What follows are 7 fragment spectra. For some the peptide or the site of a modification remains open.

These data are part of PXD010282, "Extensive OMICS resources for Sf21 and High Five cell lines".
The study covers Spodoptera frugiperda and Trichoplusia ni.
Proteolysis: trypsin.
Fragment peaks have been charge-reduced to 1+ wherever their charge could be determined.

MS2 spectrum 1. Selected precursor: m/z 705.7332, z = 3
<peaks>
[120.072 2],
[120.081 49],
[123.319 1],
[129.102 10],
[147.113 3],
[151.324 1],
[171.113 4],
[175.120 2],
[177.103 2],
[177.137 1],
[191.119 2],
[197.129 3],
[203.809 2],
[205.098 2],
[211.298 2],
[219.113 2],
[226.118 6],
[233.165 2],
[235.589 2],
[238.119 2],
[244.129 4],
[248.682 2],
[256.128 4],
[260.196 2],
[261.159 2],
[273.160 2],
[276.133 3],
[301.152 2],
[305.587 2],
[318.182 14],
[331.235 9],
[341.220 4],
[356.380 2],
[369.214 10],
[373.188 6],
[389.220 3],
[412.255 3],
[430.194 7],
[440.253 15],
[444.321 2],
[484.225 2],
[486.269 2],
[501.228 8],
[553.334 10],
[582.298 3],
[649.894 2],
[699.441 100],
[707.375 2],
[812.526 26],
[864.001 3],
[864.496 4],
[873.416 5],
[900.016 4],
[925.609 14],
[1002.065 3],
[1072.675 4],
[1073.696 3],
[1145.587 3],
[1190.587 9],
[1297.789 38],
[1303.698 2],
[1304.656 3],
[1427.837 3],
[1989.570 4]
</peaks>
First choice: LGFAGN(+0.98)KEPQFIIPSAIAIK
Confidence: 0.90
Competing matches: LGFAGNKEPQ(+0.98)FIIPSAIAIK (0.10)
The doubt is over which residue is modified.
Monoisotopic mass: 2114.1776 Da
Bond coverage: 12 of 19
Neutral mass: 2114.178 Da
Residues the ladder does not order: L1-G2, G5-E8, P9-Q10, P14-A16
Ion assignments under the best match: 147.113 is y1+, 260.196 is y2+, 331.235 is y3+, 444.321 is y4+, 699.441 is y7+, 812.526 is y8+, 925.609 is y9+, 1072.675 is y10+, 1297.789 is y12+, 171.113 is b2+, 318.182 is b3+, 389.220 is b4+, 1190.587 is b11+, 129.102 is y1-H2O+, 341.220 is y7-H2O++, 177.103 is int. GF-CO, 191.119 is int. FA-CO, 205.098 is int. GF, 219.113 is int. FA, 226.118 is int. PQ, 233.165 is int. FI-CO, 238.119 is int. PSA-H2O, 244.129 is int. N(+0.98)K, 256.128 is int. PSA, 261.159 is int. FI, 276.133 is int. QF, 301.152 is int. GN(+0.98)K, 369.214 is int. IPSA, 373.188 is int. PQF, 430.194 is int. GN(+0.98)KE, 440.253 is int. PSAIA, 486.269 is int. PQFI, 553.334 is int. PSAIAI, 120.081 is F immonium

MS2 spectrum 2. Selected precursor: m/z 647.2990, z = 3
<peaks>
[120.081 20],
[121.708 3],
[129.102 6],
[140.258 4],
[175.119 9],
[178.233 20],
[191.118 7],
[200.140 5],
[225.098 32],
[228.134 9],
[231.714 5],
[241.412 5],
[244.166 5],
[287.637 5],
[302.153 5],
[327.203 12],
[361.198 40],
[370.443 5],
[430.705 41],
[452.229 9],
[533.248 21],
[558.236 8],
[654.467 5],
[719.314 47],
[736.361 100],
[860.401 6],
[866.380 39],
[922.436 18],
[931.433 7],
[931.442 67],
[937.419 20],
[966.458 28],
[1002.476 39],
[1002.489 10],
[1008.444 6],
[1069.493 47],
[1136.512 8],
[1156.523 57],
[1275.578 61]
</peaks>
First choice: SAHVAHEAGAAAFADGDWR via the M+1 peak
Confidence: 0.99
Monoisotopic mass: 1937.8769 Da
Bond coverage: 10 of 18
Source protein: Cell division cycle protein 16 homolog (LOC113493433, A0A7E5VG12)
Protein's organism: Trichoplusia ni
Neutral mass: 1938.875 Da (M+1 peak)
Residues the ladder does not order: S1-H6, E7-A8, A14-D15, G16-D17
Ion assignments: 175.119 is y1+, 361.198 is y2+, 533.248 is y4+, 719.314 is y6+, 866.380 is y7+, 937.419 is y8+, 1008.444 is y9+, 1136.512 is y11+, 302.153 is b6++, 860.401 is b9+, 430.705 is b9++, 931.442 is b10+, 1002.476 is b11+, 120.081 is F immonium

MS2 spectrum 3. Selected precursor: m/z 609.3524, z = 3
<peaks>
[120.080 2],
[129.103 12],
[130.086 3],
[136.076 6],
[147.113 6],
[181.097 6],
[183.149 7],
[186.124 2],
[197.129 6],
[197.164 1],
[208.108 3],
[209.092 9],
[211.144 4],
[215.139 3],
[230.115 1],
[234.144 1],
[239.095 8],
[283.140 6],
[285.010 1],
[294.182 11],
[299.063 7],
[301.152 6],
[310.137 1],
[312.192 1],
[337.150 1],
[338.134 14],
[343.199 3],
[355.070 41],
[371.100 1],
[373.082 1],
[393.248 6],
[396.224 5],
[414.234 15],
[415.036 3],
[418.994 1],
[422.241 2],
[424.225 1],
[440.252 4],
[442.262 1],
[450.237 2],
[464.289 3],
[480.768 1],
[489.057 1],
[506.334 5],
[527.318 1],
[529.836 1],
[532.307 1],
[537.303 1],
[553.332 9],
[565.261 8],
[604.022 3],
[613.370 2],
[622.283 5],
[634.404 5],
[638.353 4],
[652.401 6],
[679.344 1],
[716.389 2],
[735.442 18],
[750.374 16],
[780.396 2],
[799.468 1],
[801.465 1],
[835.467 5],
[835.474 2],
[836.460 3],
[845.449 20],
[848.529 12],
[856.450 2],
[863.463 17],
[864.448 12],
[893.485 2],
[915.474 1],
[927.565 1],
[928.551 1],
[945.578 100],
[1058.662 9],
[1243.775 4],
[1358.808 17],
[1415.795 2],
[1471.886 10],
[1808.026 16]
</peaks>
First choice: QPEIN(+0.98)GKLPLTQIVFK
Confidence: 0.90
Monoisotopic mass: 1825.0349 Da
Bond coverage: 11 of 15
Source protein: Prolyl endopeptidase (LOC113496371, A0A7E5VSN9)
Protein's organism: Trichoplusia ni
Neutral mass: 1825.035 Da
Residues the ladder does not order: Q1-E3, G6-K7, T11-Q12
Ion assignments: 147.113 is y1+, 294.182 is y2+, 393.248 is y3+, 197.129 is y3++, 506.334 is y4+, 735.442 is y6+, 848.529 is y7+, 945.578 is y8+, 1058.662 is y9+, 529.836 is y9++, 1243.775 is y11+, 1358.808 is y12+, 1471.886 is y13+, 129.103 is y1-H2O+, 130.086 is y1-NH3+, 927.565 is y8-H2O+, 928.551 is y8-NH3+, 464.289 is y8-H2O++, 208.108 is b2-H2O+, 209.092 is b2-NH3+, 337.150 is b3-H2O+, 338.134 is b3-NH3+, 450.237 is b4-H2O+, 565.261 is b5-H2O+, 622.283 is b6-H2O+, 750.374 is b7-H2O+, 863.463 is b8-H2O+, 864.448 is b8-NH3+, 480.768 is b9-H2O++, 537.303 is b10-H2O++, 1415.795 is b13-H2O+, 183.149 is int. LP-CO, 186.124 is int. GK, 211.144 is int. LP, 215.139 is int. LT, 230.115 is int. TQ, 301.152 is int. N(+0.98)GK, 312.192 is int. PLT, 343.199 is int. LTQ, 414.234 is int. IN(+0.98)GK, 440.252 is int. PLTQ, 553.332 is int. PLTQI, 652.401 is int. PLTQIV, 120.080 is F immonium

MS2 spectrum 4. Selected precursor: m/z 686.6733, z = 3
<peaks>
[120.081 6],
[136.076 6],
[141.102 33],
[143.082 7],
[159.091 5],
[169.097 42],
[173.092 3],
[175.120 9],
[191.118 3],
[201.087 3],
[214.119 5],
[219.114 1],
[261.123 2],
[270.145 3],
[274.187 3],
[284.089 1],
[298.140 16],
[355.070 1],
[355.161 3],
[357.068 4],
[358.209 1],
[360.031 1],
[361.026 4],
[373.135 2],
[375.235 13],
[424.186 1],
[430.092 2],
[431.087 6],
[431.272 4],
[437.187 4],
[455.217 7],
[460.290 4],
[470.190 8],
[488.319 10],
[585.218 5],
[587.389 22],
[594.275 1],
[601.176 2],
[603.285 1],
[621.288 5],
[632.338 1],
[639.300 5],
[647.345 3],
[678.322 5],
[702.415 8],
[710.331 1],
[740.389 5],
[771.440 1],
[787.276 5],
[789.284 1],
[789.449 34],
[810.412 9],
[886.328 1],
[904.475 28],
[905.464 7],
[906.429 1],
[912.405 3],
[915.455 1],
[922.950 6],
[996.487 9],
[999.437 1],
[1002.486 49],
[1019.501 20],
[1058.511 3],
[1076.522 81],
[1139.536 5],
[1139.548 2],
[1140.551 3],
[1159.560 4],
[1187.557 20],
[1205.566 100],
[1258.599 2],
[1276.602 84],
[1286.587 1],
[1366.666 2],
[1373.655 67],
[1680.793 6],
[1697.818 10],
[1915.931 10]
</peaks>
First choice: AAAFW(+31.99)LNLHPSGEGDLATR
Confidence: 0.40
Competing matches: something unlisted (0.60)
Neutral mass: 2056.998 Da
Ion assignments: 175.120 is y1+, 460.290 is y4+, 632.338 is y6+, 1002.486 is y10+, 1139.548 is y11+, 1366.666 is y13+, 740.389 is y14++, 1697.818 is y15+, 922.950 is y16++, 1915.931 is y17+, 143.082 is b2+, 214.119 is b3+, 1680.793 is y15-NH3+, 120.081 is F immonium, 159.091 is W immonium, 1140.551 is y11+ isotope

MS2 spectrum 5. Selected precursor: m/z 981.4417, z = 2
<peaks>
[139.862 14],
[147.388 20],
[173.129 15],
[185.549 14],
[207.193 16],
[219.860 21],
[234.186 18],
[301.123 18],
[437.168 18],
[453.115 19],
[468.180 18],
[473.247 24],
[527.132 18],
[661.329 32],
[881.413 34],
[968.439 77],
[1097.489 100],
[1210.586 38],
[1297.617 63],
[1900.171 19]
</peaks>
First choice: SLGYDESLESGYSTPNSR
Confidence: 0.90
Monoisotopic mass: 1960.8650 Da
Bond coverage: 6 of 17
Neutral mass: 1960.869 Da
Residues the ladder does not order: S1-E6, S7-L8, G11-Y12, S13-T14, P15-R18
Ion assignments: 473.247 is y4+, 661.329 is y6+, 881.413 is y8+, 968.439 is y9+, 1097.489 is y10+, 1297.617 is y12+, 173.129 is a2+, 437.168 is int. ESGY

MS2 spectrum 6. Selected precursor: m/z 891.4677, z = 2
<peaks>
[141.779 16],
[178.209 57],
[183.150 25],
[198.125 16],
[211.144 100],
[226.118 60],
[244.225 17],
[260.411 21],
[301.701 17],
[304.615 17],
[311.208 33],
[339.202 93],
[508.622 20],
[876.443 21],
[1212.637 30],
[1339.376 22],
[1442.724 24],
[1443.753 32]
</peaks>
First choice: QPLTELHM(+15.99)NIPESKK via the M+1 peak
Confidence: 0.45
Competing matches: something unlisted (0.55)
Neutral mass: 1780.921 Da (M+1 peak)
Ion assignments: 1212.637 is y10+, 1442.724 is y12+, 226.118 is b2+, 339.202 is b3+, 198.125 is a2+, 311.208 is a3+, 183.150 is int. PL-CO, 211.144 is int. PL

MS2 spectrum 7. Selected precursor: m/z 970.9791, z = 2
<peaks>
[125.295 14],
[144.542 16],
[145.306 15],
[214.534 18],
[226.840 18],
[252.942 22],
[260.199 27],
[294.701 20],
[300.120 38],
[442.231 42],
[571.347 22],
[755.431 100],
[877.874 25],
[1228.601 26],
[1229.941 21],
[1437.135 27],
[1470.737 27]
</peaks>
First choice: APSDVELEDQTPSPVDLK via the M+1 peak
Confidence: 0.90
Monoisotopic mass: 1938.9422 Da
Bond coverage: 5 of 17
Source protein: Microtubule-associated protein futsch-like (LOC113493773, A0A7E5VH64)
Protein's organism: Trichoplusia ni
Neutral mass: 1939.944 Da (M+1 peak)
Residues the ladder does not order: A1-V5, E6-L7, E8-T11, P12-S13, P14-D16, L17-K18
Ion assignments: 260.199 is y2+, 571.347 is y5+, 755.431 is y7+, 1228.601 is y11+, 1470.737 is y13+, 300.120 is int. PSD